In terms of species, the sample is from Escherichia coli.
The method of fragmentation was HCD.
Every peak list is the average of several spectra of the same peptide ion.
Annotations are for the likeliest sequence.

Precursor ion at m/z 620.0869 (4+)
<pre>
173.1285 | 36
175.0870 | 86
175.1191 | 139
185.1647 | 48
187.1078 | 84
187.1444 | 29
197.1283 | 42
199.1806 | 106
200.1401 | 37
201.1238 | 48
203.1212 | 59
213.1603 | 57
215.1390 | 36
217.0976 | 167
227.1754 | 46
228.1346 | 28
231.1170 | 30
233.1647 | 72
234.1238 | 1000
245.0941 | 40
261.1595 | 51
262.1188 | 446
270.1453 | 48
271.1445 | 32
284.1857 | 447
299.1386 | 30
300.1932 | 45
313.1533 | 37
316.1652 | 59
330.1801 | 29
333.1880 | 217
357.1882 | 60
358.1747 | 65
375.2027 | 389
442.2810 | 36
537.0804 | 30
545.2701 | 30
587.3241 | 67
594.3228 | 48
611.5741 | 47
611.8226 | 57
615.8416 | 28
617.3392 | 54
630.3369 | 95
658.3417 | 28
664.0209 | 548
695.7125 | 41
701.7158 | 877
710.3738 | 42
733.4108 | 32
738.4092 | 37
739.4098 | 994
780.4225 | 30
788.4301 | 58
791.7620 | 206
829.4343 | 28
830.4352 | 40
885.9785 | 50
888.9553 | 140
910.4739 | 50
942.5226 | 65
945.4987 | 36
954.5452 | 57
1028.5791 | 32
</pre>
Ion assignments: 175.1191 -> y1 +R | 333.1880 -> y3 +GT | 545.2701 -> y5 +PD | 617.3392 -> y11(2+) | 710.3738 -> y13(2+) +GE | 587.3241 -> y16(3+) +ALR | 630.3369 -> y17(3+) +E | 664.0209 -> y18(3+) +T | 701.7158 -> y19(3+) +L | 739.4098 -> y20(3+) +L | 262.1188 -> b2 +NF | 375.2027 -> b3 +L | 316.1652 -> y3-17 | 245.0941 -> b2-17 | 357.1882 -> b3-18 | 358.1747 -> b3-17 | 234.1238 -> a2 | 187.1444 -> int. LT-28 | 197.1283 -> int. LT-18 | 199.1806 -> int. LL-28 | 215.1390 -> int. LT | 227.1754 -> int. LL | 233.1647 -> int. FL-28 | 261.1595 -> int. FL
Candidate: NFLLTEALRGEGAYLKRPDGTR (prob. 99%)
Modified residues: none | Species: Escherichia coli